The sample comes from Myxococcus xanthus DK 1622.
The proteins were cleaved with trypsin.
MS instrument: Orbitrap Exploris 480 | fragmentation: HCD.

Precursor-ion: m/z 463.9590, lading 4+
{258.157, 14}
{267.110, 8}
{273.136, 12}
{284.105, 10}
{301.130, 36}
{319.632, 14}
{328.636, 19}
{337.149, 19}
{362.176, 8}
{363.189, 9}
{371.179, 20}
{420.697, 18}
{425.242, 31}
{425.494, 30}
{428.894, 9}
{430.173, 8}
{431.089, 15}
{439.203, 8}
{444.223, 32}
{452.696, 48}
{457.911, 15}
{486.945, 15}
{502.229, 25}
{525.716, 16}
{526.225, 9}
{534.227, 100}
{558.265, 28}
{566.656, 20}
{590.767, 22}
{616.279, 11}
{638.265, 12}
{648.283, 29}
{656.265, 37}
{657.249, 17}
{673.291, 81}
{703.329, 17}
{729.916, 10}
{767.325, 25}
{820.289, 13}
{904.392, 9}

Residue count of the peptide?
A total of 15 residues.

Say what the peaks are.
- 363.19: y3
- 767.33: y6
- 904.39: y7
- 452.70: y7^2+
- 534.23: y8^2+
- 590.77: y9^2+
- 648.28: y10^2+
- 258.16: b2
- 444.22: b4
- 558.27: b5
- 673.29: b6
- 337.15: b6^2+
- 703.33: y6-64
- 420.70: y7-64^2+
- 502.23: y8-64^2+
- 525.72: y8-17^2+
- 656.27: b6-17
- 328.64: b6-17^2+
- 267.11: int. HE
- 273.14: int. YH-28
- 301.13: int. YH
- 430.17: int. YHE

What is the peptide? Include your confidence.
TREGNDLYHEM[Oxidation]QDTK
How sure: confident